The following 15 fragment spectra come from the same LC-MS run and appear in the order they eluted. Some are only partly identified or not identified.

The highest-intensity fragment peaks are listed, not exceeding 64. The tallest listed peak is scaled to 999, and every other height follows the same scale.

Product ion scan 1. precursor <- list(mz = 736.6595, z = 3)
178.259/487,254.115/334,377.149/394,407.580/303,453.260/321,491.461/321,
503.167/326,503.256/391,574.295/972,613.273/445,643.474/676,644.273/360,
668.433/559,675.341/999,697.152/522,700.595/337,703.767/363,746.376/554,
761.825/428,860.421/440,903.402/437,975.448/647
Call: VSTKDDEQSNEDNATANNQK
Conf.: 90%
Competing matches: -
Mods: none
Error: -0.3 ppm
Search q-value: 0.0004
Observed mass: 2206.957 Da
Residues the ladder does not order: V1-Q8, S9-E11, N17-K20
Explained peaks:
178.259/487 "none",254.115/334 "none",377.149/394 "none",407.580/303 "none",453.260/321 "none",491.461/321 "none",
503.167/326 "none",503.256/391 "y4",574.295/972 "y5",613.273/445 "none",643.474/676 "none",644.273/360 "none",
668.433/559 "none",675.341/999 "y6",697.152/522 "none",700.595/337 "none",703.767/363 "none",746.376/554 "y7",
761.825/428 "none",860.421/440 "y8",903.402/437 "b8",975.448/647 "y9"

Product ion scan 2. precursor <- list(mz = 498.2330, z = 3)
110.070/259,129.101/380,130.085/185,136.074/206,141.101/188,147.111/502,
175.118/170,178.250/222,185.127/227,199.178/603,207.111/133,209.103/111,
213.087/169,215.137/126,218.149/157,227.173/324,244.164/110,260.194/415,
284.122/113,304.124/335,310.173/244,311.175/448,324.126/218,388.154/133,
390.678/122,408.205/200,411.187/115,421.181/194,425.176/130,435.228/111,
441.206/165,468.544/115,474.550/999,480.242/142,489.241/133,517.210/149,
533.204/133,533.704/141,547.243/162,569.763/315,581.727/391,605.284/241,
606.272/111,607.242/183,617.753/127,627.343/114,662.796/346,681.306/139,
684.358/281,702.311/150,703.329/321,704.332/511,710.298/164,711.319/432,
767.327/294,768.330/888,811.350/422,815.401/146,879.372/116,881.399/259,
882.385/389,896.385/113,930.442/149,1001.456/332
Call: APDAHADMGTHEIK
Conf.: 99%
Competing matches: -
Mods: none
Error: -0.3 ppm
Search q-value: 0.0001
Observed mass: 1491.677 Da
Residues the ladder does not order: T10-E12
Explained peaks:
110.070/259 "imm(H)",129.101/380 "y1-H2O",130.085/185 "y1-NH3",136.074/206 "none",141.101/188 "a2",147.111/502 "y1",
175.118/170 "none",178.250/222 "none",185.127/227 "none",199.178/603 "none",207.111/133 "none",209.103/111 "none",
213.087/169 "none",215.137/126 "none",218.149/157 "none",227.173/324 "none",244.164/110 "none",260.194/415 "y2",
284.122/113 "b3",304.124/335 "none",310.173/244 "none",311.175/448 "none",324.126/218 "internal DAH",388.154/133 "none",
390.678/122 "none",408.205/200 "y7++",411.187/115 "none",421.181/194 "internal PDAH",425.176/130 "internal GTHE",435.228/111 "none",
441.206/165 "none",468.544/115 "none",474.550/999 "y13+++",480.242/142 "none",489.241/133 "none",517.210/149 "none",
533.204/133 "none",533.704/141 "none",547.243/162 "none",569.763/315 "y10++",581.727/391 "none",605.284/241 "y11++",
606.272/111 "none",607.242/183 "internal PDAHAD",617.753/127 "none",627.343/114 "y5",662.796/346 "y12++",681.306/139 "none",
684.358/281 "y6",702.311/150 "y13-H2O++",703.329/321 "none",704.332/511 "none",710.298/164 "none",711.319/432 "y13++",
767.327/294 "none",768.330/888 "none",811.350/422 "none",815.401/146 "y7",879.372/116 "none",881.399/259 "none",
882.385/389 "none",896.385/113 "none",930.442/149 "y8",1001.456/332 "y9"

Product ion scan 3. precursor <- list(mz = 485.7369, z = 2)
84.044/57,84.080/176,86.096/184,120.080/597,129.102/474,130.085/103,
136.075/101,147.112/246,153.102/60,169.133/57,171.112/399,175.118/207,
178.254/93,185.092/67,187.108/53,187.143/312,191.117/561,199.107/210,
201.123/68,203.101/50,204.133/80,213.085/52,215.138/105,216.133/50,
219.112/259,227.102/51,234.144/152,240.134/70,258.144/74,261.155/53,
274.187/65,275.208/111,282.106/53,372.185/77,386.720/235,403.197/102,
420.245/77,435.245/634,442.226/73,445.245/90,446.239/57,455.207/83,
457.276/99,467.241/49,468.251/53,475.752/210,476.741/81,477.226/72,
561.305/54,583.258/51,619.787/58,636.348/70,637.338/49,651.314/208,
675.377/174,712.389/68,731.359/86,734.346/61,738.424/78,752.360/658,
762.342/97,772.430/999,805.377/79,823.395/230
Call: FATGC[+71.0371]SVSK
Conf.: 90%
Competing matches: -
Observed mass: 969.459 Da
Explained peaks:
84.044/57 "none",84.080/176 "imm(K-NH3)",86.096/184 "none",120.080/597 "imm(F)",129.102/474 "y1-H2O",130.085/103 "y1-NH3",
136.075/101 "none",147.112/246 "y1",153.102/60 "none",169.133/57 "none",171.112/399 "none",175.118/207 "none",
178.254/93 "none",185.092/67 "none",187.108/53 "none",187.143/312 "none",191.117/561 "a2",199.107/210 "none",
201.123/68 "none",203.101/50 "none",204.133/80 "none",213.085/52 "none",215.138/105 "none",216.133/50 "y2-H2O",
219.112/259 "b2",227.102/51 "none",234.144/152 "y2",240.134/70 "none",258.144/74 "none",261.155/53 "none",
274.187/65 "none",275.208/111 "none",282.106/53 "none",372.185/77 "none",386.720/235 "none",403.197/102 "y8-H2O++",
420.245/77 "y4",435.245/634 "none",442.226/73 "none",445.245/90 "none",446.239/57 "none",455.207/83 "none",
457.276/99 "none",467.241/49 "none",468.251/53 "none",475.752/210 "none",476.741/81 "none",477.226/72 "prec-NH3++",
561.305/54 "none",583.258/51 "none",619.787/58 "none",636.348/70 "none",637.338/49 "none",651.314/208 "y6",
675.377/174 "none",712.389/68 "none",731.359/86 "none",734.346/61 "y7-H2O",738.424/78 "none",752.360/658 "y7",
762.342/97 "none",772.430/999 "none",805.377/79 "y8-H2O",823.395/230 "y8"

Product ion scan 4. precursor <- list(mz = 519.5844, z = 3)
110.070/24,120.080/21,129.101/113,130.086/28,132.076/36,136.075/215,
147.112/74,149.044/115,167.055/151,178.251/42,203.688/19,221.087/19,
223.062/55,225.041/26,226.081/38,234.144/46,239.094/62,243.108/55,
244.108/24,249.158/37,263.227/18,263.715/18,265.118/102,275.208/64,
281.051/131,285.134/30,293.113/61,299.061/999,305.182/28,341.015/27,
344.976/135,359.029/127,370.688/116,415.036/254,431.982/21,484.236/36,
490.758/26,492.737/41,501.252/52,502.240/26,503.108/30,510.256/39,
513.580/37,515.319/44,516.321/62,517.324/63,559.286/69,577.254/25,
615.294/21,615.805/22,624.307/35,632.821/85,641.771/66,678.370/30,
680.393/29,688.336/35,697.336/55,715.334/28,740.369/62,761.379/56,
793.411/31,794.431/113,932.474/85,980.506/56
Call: YEFHGEEFKDKK
Conf.: 99%
Competing matches: -
Mods: none
Error: +0.4 ppm
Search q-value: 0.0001
Observed mass: 1555.731 Da
Residues the ladder does not order: G5-E6, E7-D10
Explained peaks:
110.070/24 "imm(H)",120.080/21 "imm(F)",129.101/113 "y1-H2O",130.086/28 "y1-NH3",132.076/36 "none",136.075/215 "imm(Y)",
147.112/74 "y1",149.044/115 "none",167.055/151 "none",178.251/42 "none",203.688/19 "none",221.087/19 "none",
223.062/55 "none",225.041/26 "none",226.081/38 "none",234.144/46 "none",239.094/62 "none",243.108/55 "none",
244.108/24 "none",249.158/37 "none",263.227/18 "none",263.715/18 "none",265.118/102 "a2",275.208/64 "y2",
281.051/131 "none",285.134/30 "none",293.113/61 "b2",299.061/999 "none",305.182/28 "none",341.015/27 "none",
344.976/135 "none",359.029/127 "none",370.688/116 "none",415.036/254 "none",431.982/21 "none",484.236/36 "none",
490.758/26 "y8++",492.737/41 "none",501.252/52 "none",502.240/26 "none",503.108/30 "none",510.256/39 "none",
513.580/37 "prec-H2O+++",515.319/44 "none",516.321/62 "none",517.324/63 "none",559.286/69 "y9++",577.254/25 "none",
615.294/21 "none",615.805/22 "none",624.307/35 "y10-NH3++",632.821/85 "y10++",641.771/66 "b10++",678.370/30 "none",
680.393/29 "none",688.336/35 "y11-H2O++",697.336/55 "y11++",715.334/28 "none",740.369/62 "none",761.379/56 "none",
793.411/31 "none",794.431/113 "y6",932.474/85 "none",980.506/56 "y8"

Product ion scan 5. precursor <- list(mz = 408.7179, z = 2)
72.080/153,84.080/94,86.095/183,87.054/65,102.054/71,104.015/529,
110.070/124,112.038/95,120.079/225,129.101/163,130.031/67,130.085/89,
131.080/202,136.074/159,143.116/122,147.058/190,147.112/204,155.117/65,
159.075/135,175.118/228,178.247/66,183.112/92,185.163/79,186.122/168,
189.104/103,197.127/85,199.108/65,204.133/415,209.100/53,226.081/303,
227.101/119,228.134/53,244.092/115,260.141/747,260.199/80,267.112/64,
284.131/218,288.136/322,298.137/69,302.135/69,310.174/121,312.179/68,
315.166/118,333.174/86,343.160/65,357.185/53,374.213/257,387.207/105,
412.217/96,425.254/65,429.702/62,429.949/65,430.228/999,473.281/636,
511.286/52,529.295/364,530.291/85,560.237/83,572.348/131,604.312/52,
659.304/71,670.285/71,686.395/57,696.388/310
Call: C[+71.0371]LVPEGK
Conf.: 90%
Competing matches: -
Observed mass: 815.421 Da
Explained peaks:
72.080/153 "imm(V)",84.080/94 "imm(K-NH3)",86.095/183 "imm(L/I)",87.054/65 "none",102.054/71 "imm(E)",104.015/529 "none",
110.070/124 "none",112.038/95 "none",120.079/225 "none",129.101/163 "y1-H2O",130.031/67 "none",130.085/89 "y1-NH3",
131.080/202 "none",136.074/159 "none",143.116/122 "none",147.058/190 "a1",147.112/204 "y1",155.117/65 "none",
159.075/135 "none",175.118/228 "none",178.247/66 "none",183.112/92 "none",185.163/79 "none",186.122/168 "y2-H2O",
189.104/103 "none",197.127/85 "none",199.108/65 "none",204.133/415 "y2",209.100/53 "none",226.081/303 "none",
227.101/119 "none",228.134/53 "none",244.092/115 "none",260.141/747 "a2",260.199/80 "none",267.112/64 "none",
284.131/218 "none",288.136/322 "b2",298.137/69 "none",302.135/69 "none",310.174/121 "none",312.179/68 "none",
315.166/118 "y3-H2O",333.174/86 "y3",343.160/65 "none",357.185/53 "none",374.213/257 "none",387.207/105 "b3",
412.217/96 "y4-H2O",425.254/65 "none",429.702/62 "none",429.949/65 "none",430.228/999 "y4",473.281/636 "none",
511.286/52 "y5-H2O",529.295/364 "y5",530.291/85 "none",560.237/83 "none",572.348/131 "none",604.312/52 "none",
659.304/71 "none",670.285/71 "none",686.395/57 "none",696.388/310 "none"

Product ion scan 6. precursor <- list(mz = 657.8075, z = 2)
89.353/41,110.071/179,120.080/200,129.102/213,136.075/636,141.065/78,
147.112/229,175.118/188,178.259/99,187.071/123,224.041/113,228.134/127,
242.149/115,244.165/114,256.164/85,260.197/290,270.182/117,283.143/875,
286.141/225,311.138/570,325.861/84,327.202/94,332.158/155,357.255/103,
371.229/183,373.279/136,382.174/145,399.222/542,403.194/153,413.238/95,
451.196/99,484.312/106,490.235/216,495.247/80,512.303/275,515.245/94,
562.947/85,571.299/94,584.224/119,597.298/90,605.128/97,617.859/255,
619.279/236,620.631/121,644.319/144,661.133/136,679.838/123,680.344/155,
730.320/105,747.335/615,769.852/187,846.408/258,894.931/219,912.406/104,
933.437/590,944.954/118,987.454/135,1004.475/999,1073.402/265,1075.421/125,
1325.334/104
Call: YFASVQESNNR
Conf.: 99%
Competing matches: -
Mods: none
Error: +0.3 ppm
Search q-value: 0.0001
Observed mass: 1313.600 Da
Residues the ladder does not order: Y1-F2
Explained peaks:
89.353/41 "none",110.071/179 "none",120.080/200 "imm(F)",129.102/213 "none",136.075/636 "imm(Y)",141.065/78 "none",
147.112/229 "none",175.118/188 "y1",178.259/99 "none",187.071/123 "none",224.041/113 "none",228.134/127 "internal VQ",
242.149/115 "none",244.165/114 "none",256.164/85 "none",260.197/290 "none",270.182/117 "none",283.143/875 "a2",
286.141/225 "none",311.138/570 "b2",325.861/84 "none",327.202/94 "none",332.158/155 "none",357.255/103 "none",
371.229/183 "none",373.279/136 "none",382.174/145 "b3",399.222/542 "none",403.194/153 "none",413.238/95 "none",
451.196/99 "b4-H2O",484.312/106 "none",490.235/216 "y4",495.247/80 "none",512.303/275 "none",515.245/94 "none",
562.947/85 "none",571.299/94 "none",584.224/119 "none",597.298/90 "none",605.128/97 "none",617.859/255 "none",
619.279/236 "y5",620.631/121 "none",644.319/144 "none",661.133/136 "none",679.838/123 "none",680.344/155 "none",
730.320/105 "none",747.335/615 "y6",769.852/187 "none",846.408/258 "y7",894.931/219 "none",912.406/104 "b8",
933.437/590 "y8",944.954/118 "none",987.454/135 "y9-NH3",1004.475/999 "y9",1073.402/265 "none",1075.421/125 "none",
1325.334/104 "none"

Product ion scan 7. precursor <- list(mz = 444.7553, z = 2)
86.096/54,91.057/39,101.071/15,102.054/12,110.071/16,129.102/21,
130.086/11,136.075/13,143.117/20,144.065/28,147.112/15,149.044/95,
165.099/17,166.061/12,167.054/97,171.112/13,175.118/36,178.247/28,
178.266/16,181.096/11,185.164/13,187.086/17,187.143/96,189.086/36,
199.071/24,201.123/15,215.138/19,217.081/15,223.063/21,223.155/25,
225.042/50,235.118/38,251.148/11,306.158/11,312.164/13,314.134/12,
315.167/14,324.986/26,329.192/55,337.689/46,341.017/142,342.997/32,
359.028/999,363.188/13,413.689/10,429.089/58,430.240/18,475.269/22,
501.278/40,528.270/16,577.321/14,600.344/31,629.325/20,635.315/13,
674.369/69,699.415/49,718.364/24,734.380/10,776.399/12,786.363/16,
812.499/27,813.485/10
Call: TLPTITDK
Conf.: 90%
Competing matches: -
Mods: none
Error: -0.4 ppm
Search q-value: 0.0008
Observed mass: 887.496 Da
Residues the ladder does not order: T1-L2, T4-I5, T6-D7
Explained peaks:
86.096/54 "imm(L/I)",91.057/39 "none",101.071/15 "none",102.054/12 "none",110.071/16 "none",129.102/21 "y1-H2O",
130.086/11 "y1-NH3",136.075/13 "none",143.117/20 "none",144.065/28 "none",147.112/15 "y1",149.044/95 "none",
165.099/17 "none",166.061/12 "none",167.054/97 "none",171.112/13 "none",175.118/36 "none",178.247/28 "none",
178.266/16 "none",181.096/11 "none",185.164/13 "none",187.086/17 "none",187.143/96 "a2",189.086/36 "none",
199.071/24 "none",201.123/15 "none",215.138/19 "b2",217.081/15 "none",223.063/21 "none",223.155/25 "none",
225.042/50 "none",235.118/38 "none",251.148/11 "none",306.158/11 "none",312.164/13 "none",314.134/12 "none",
315.167/14 "none",324.986/26 "none",329.192/55 "none",337.689/46 "y6++",341.017/142 "none",342.997/32 "none",
359.028/999 "none",363.188/13 "y3",413.689/10 "none",429.089/58 "none",430.240/18 "none",475.269/22 "none",
501.278/40 "none",528.270/16 "none",577.321/14 "y5",600.344/31 "none",629.325/20 "none",635.315/13 "none",
674.369/69 "y6",699.415/49 "none",718.364/24 "none",734.380/10 "none",776.399/12 "none",786.363/16 "none",
812.499/27 "none",813.485/10 "none"

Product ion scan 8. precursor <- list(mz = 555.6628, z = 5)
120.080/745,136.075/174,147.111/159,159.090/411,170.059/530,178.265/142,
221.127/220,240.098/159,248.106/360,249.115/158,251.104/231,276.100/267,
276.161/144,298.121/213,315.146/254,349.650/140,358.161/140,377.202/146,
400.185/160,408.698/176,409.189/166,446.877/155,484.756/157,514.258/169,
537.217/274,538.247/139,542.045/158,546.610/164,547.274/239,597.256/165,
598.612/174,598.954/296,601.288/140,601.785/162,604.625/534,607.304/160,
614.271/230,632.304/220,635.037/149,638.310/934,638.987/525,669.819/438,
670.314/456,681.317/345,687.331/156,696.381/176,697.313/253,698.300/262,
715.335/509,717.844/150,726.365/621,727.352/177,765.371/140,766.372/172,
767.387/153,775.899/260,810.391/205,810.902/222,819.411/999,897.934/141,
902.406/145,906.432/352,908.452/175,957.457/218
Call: WQQGNTFTC[+71.0371]SVLHEGLHNHHTEK
Conf.: 90%
Competing matches: -
Observed mass: 2773.278 Da
Explained peaks:
120.080/745 "imm(F)",136.075/174 "none",147.111/159 "y1",159.090/411 "imm(W)",170.059/530 "none",178.265/142 "none",
221.127/220 "none",240.098/159 "none",248.106/360 "internal TC[+71.0371]-CO",249.115/158 "none",251.104/231 "none",276.100/267 "internal TC[+71.0371]",
276.161/144 "y2",298.121/213 "b2-NH3",315.146/254 "b2",349.650/140 "none",358.161/140 "none",377.202/146 "y3",
400.185/160 "none",408.698/176 "none",409.189/166 "none",446.877/155 "y11+++",484.756/157 "none",514.258/169 "y4",
537.217/274 "none",538.247/139 "none",542.045/158 "none",546.610/164 "y14+++",547.274/239 "none",597.256/165 "none",
598.612/174 "none",598.954/296 "none",601.288/140 "y10++",601.785/162 "y10++ iso1",604.625/534 "y15+++",607.304/160 "none",
614.271/230 "b5",632.304/220 "none",635.037/149 "none",638.310/934 "y16+++",638.987/525 "none",669.819/438 "y11++",
670.314/456 "none",681.317/345 "none",687.331/156 "y17+++",696.381/176 "none",697.313/253 "b6-H2O",698.300/262 "b6-NH3",
715.335/509 "none",717.844/150 "y12-NH3++",726.365/621 "y12++",727.352/177 "none",765.371/140 "y6",766.372/172 "none",
767.387/153 "y13-NH3++",775.899/260 "y13++",810.391/205 "y14-H2O++",810.902/222 "y14-NH3++",819.411/999 "y14++",897.934/141 "y15-NH3++",
902.406/145 "y7",906.432/352 "y15++",908.452/175 "none",957.457/218 "none"

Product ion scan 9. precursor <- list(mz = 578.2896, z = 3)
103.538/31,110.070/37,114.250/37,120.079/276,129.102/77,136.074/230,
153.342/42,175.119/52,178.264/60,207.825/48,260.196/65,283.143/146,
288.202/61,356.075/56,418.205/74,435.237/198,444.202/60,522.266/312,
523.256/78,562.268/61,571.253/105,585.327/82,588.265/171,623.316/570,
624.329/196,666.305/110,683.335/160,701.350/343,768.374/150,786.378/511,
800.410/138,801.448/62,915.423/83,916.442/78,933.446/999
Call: EKDTNIVFYTSPYR
Conf.: 99%
Competing matches: -
Mods: none
Error: +0.1 ppm
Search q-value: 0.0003
Observed mass: 1731.847 Da
Residues the ladder does not order: E1-N5, P12-Y13
Explained peaks:
103.538/31 "none",110.070/37 "none",114.250/37 "none",120.079/276 "imm(F)",129.102/77 "none",136.074/230 "imm(Y)",
153.342/42 "none",175.119/52 "y1",178.264/60 "none",207.825/48 "none",260.196/65 "none",283.143/146 "none",
288.202/61 "none",356.075/56 "none",418.205/74 "y3-NH3",435.237/198 "y3",444.202/60 "none",522.266/312 "y4",
523.256/78 "none",562.268/61 "none",571.253/105 "none",585.327/82 "none",588.265/171 "b5",623.316/570 "y5",
624.329/196 "none",666.305/110 "none",683.335/160 "b6-H2O",701.350/343 "b6",768.374/150 "y6-H2O",786.378/511 "y6",
800.410/138 "b7",801.448/62 "none",915.423/83 "y7-H2O",916.442/78 "none",933.446/999 "y7"

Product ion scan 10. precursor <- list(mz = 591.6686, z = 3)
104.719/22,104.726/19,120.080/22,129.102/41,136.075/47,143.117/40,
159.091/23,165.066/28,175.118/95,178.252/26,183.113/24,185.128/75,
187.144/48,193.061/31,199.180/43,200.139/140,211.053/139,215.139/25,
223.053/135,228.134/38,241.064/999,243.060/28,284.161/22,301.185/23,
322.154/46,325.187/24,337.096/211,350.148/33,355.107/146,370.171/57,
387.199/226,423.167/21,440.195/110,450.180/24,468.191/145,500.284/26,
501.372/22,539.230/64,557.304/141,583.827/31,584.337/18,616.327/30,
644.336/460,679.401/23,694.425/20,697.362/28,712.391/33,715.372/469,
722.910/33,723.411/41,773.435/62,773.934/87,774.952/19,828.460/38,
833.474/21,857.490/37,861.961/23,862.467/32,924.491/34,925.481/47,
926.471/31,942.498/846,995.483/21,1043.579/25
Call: NLTSYLSHQIDLLKK
Conf.: 90%
Competing matches: -
Mods: none
Error: +0.4 ppm
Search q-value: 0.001
Observed mass: 1771.984 Da
Residues the ladder does not order: N1-L2, Y5-D11, L12-K15
Explained peaks:
104.719/22 "none",104.726/19 "none",120.080/22 "none",129.102/41 "y1-H2O",136.075/47 "imm(Y)",143.117/40 "none",
159.091/23 "none",165.066/28 "none",175.118/95 "none",178.252/26 "none",183.113/24 "none",185.128/75 "none",
187.144/48 "none",193.061/31 "none",199.180/43 "none",200.139/140 "a2",211.053/139 "none",215.139/25 "none",
223.053/135 "none",228.134/38 "b2",241.064/999 "none",243.060/28 "none",284.161/22 "none",301.185/23 "a3",
322.154/46 "none",325.187/24 "none",337.096/211 "none",350.148/33 "none",355.107/146 "none",370.171/57 "none",
387.199/226 "none",423.167/21 "none",440.195/110 "none",450.180/24 "none",468.191/145 "none",500.284/26 "none",
501.372/22 "y4",539.230/64 "none",557.304/141 "none",583.827/31 "none",584.337/18 "none",616.327/30 "none",
644.336/460 "none",679.401/23 "y11++",694.425/20 "none",697.362/28 "none",712.391/33 "none",715.372/469 "none",
722.910/33 "y12++",723.411/41 "y12++ iso1",773.435/62 "y13++",773.934/87 "y13++ iso1",774.952/19 "none",828.460/38 "none",
833.474/21 "none",857.490/37 "none",861.961/23 "none",862.467/32 "none",924.491/34 "none",925.481/47 "none",
926.471/31 "none",942.498/846 "none",995.483/21 "none",1043.579/25 "none"

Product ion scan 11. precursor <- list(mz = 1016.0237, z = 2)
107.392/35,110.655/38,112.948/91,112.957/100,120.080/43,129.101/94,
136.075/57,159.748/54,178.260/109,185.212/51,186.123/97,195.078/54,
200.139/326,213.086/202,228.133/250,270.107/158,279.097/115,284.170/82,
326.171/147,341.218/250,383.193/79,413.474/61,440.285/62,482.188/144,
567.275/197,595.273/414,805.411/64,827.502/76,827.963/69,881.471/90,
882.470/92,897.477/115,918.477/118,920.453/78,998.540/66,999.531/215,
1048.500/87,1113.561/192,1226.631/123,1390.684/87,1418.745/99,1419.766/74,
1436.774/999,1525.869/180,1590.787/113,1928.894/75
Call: GPDPDIPLITDNLSGIEHK
Conf.: 90%
Competing matches: -
Mods: none
Error: +0.4 ppm
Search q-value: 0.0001
Observed mass: 2030.033 Da
Residues the ladder does not order: G1-D3, P4-D5, P7-L8, T10-D11, N12-E17, H18-K19
Explained peaks:
107.392/35 "none",110.655/38 "none",112.948/91 "none",112.957/100 "none",120.080/43 "none",129.101/94 "y1-H2O",
136.075/57 "none",159.748/54 "none",178.260/109 "none",185.212/51 "none",186.123/97 "none",195.078/54 "none",
200.139/326 "internal NL-CO",213.086/202 "internal PD",228.133/250 "internal NL",270.107/158 "b3",279.097/115 "none",284.170/82 "y2",
326.171/147 "internal PDI",341.218/250 "none",383.193/79 "none",413.474/61 "none",440.285/62 "none",482.188/144 "b5",
567.275/197 "a6",595.273/414 "b6",805.411/64 "b8",827.502/76 "none",827.963/69 "none",881.471/90 "y16++",
882.470/92 "none",897.477/115 "y8",918.477/118 "b9",920.453/78 "none",998.540/66 "none",999.531/215 "none",
1048.500/87 "none",1113.561/192 "y10",1226.631/123 "y11",1390.684/87 "none",1418.745/99 "y13-H2O",1419.766/74 "y13-NH3",
1436.774/999 "y13",1525.869/180 "none",1590.787/113 "none",1928.894/75 "none"

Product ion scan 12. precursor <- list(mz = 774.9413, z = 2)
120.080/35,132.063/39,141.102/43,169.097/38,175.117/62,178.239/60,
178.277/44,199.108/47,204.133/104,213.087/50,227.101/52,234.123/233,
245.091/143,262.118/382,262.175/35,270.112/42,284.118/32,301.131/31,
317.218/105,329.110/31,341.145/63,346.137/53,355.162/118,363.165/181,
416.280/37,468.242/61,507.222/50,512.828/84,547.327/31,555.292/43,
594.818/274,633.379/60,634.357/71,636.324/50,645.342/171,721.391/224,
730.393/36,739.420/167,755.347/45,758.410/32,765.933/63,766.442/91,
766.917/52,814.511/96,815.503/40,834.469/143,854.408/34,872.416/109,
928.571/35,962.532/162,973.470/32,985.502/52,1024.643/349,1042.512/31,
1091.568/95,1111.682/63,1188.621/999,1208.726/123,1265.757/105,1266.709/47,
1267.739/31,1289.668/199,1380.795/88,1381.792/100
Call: APDGPSPLSLNLLVR
Conf.: 99%
Competing matches: -
Mods: none
Error: +0.6 ppm
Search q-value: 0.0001
Observed mass: 1547.868 Da
Residues the ladder does not order: P7-L8, S9-V14
Explained peaks:
120.080/35 "none",132.063/39 "none",141.102/43 "a2",169.097/38 "b2",175.117/62 "y1",178.239/60 "none",
178.277/44 "none",199.108/47 "none",204.133/104 "none",213.087/50 "none",227.101/52 "none",234.123/233 "none",
245.091/143 "none",262.118/382 "none",262.175/35 "none",270.112/42 "none",284.118/32 "none",301.131/31 "none",
317.218/105 "none",329.110/31 "none",341.145/63 "b4",346.137/53 "none",355.162/118 "none",363.165/181 "none",
416.280/37 "none",468.242/61 "none",507.222/50 "b6-H2O",512.828/84 "y9++",547.327/31 "none",555.292/43 "none",
594.818/274 "none",633.379/60 "y12++",634.357/71 "none",636.324/50 "none",645.342/171 "none",721.391/224 "none",
730.393/36 "none",739.420/167 "y14++",755.347/45 "none",758.410/32 "none",765.933/63 "prec-H2O++",766.442/91 "none",
766.917/52 "none",814.511/96 "y7",815.503/40 "none",834.469/143 "none",854.408/34 "none",872.416/109 "none",
928.571/35 "none",962.532/162 "none",973.470/32 "none",985.502/52 "none",1024.643/349 "y9",1042.512/31 "none",
1091.568/95 "none",1111.682/63 "y10",1188.621/999 "none",1208.726/123 "y11",1265.757/105 "y12",1266.709/47 "none",
1267.739/31 "none",1289.668/199 "none",1380.795/88 "y13",1381.792/100 "y13 iso1"

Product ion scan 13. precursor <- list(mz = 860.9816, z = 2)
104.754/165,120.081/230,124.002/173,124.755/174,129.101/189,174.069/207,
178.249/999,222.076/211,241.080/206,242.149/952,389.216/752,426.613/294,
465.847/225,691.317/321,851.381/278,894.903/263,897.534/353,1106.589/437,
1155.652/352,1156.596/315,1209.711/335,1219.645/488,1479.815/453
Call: IQFILEQM[+15.9949]ELSILK
Conf.: 90%
Competing matches: -
Mods: oxidation on M8
Error: +0.3 ppm
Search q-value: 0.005
Observed mass: 1719.949 Da
Residues the ladder does not order: I1-Q2, E6-K14
Explained peaks:
104.754/165 "none",120.081/230 "imm(F)",124.002/173 "none",124.755/174 "none",129.101/189 "y1-H2O",174.069/207 "none",
178.249/999 "none",222.076/211 "none",241.080/206 "none",242.149/952 "b2",389.216/752 "b3",426.613/294 "none",
465.847/225 "none",691.317/321 "none",851.381/278 "none",894.903/263 "none",897.534/353 "none",1106.589/437 "y9",
1155.652/352 "y10-CH4SO",1156.596/315 "none",1209.711/335 "none",1219.645/488 "y10",1479.815/453 "y12"

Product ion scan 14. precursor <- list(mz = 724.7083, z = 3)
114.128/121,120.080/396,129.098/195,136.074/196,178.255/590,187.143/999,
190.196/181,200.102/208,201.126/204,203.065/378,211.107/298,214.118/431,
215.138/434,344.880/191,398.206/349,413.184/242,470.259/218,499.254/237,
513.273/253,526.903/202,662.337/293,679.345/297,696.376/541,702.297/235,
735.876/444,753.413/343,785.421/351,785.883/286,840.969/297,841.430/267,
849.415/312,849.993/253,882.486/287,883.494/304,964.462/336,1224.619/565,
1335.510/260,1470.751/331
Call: VNNFQVFVDNIEHLENLK
Conf.: 90%
Competing matches: -
Mods: none
Error: +0.9 ppm
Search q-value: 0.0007
Observed mass: 2171.103 Da
Residues the ladder does not order: V1-N2, N3-Q5, D9-E12, H13-K18
Explained peaks:
114.128/121 "none",120.080/396 "imm(F)",129.098/195 "none",136.074/196 "none",178.255/590 "none",187.143/999 "none",
190.196/181 "none",200.102/208 "none",201.126/204 "none",203.065/378 "none",211.107/298 "none",214.118/431 "b2",
215.138/434 "none",344.880/191 "none",398.206/349 "none",413.184/242 "none",470.259/218 "internal LENL",499.254/237 "none",
513.273/253 "none",526.903/202 "none",662.337/293 "y11++",679.345/297 "none",696.376/541 "none",702.297/235 "none",
735.876/444 "y12++",753.413/343 "y6",785.421/351 "y13++",785.883/286 "none",840.969/297 "none",841.430/267 "none",
849.415/312 "b7",849.993/253 "none",882.486/287 "none",883.494/304 "none",964.462/336 "none",1224.619/565 "y10",
1335.510/260 "none",1470.751/331 "y12"

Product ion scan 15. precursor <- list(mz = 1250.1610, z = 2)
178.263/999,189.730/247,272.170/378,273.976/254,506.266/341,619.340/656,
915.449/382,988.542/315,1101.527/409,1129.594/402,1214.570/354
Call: DIASYLHDADIVVVAIGQPEFVK
Conf.: 60%
Competing matches: -
Observed mass: 2498.307 Da
Explained peaks:
178.263/999 "none",189.730/247 "none",272.170/378 "none",273.976/254 "none",506.266/341 "none",619.340/656 "y5",
915.449/382 "none",988.542/315 "y9",1101.527/409 "none",1129.594/402 "none",1214.570/354 "b11"

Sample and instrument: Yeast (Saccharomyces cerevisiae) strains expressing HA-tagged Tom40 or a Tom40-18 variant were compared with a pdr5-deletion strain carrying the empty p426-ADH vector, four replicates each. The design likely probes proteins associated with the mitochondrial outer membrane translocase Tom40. Sample conditions: organism: Saccharomyces cerevisiae. The protease here was trypsin. Precursor fragmentation: HCD.